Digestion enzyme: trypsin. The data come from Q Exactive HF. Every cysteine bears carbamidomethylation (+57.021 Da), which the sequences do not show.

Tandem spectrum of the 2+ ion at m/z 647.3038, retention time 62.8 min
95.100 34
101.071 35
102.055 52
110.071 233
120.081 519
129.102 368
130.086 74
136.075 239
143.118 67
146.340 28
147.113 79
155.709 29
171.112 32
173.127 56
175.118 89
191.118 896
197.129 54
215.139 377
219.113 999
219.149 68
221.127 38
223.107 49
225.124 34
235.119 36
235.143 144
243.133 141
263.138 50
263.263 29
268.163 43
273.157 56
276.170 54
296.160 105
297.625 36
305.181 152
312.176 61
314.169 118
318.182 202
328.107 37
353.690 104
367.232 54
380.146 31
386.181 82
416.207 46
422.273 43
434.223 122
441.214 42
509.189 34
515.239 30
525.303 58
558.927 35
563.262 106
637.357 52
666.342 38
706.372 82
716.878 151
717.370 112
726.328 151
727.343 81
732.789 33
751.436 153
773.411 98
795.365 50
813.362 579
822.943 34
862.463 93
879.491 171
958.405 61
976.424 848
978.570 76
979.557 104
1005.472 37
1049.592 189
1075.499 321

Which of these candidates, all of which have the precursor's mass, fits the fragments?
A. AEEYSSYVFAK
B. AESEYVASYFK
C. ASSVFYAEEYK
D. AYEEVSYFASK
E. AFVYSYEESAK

It's E: AFVYSYEESAK. b and y ions matched: 1 for A, 1 for B, 1 for C, 2 for D and 10 for E.

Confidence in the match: 0.99
Assigned peaks: [(219.11, "b2"), (191.12, "a2"), (976.42, "y8"), (813.36, "y7"), (120.08, "imm F"), (129.10, "y1-H2O"), (1075.50, "y9"), (136.08, "imm Y"), (318.18, "b3"), (305.18, "y3"), (726.33, "y6"), (235.14, "VY-CO internal"), (434.22, "y4"), (563.26, "y5"), (147.11, "y1"), (130.09, "y1-NH3"), (958.41, "y8-H2O"), (102.06, "imm E"), (263.14, "VY internal"), (509.19, "SYEE internal"), (380.15, "SYE internal")]
Probable co-eluting peptide: EIAVQSEIFKK (2+, m/z 646.37): b2 243.13, b3 314.17, y3 422.27, y6 751.44, y7 879.49, y9 1049.59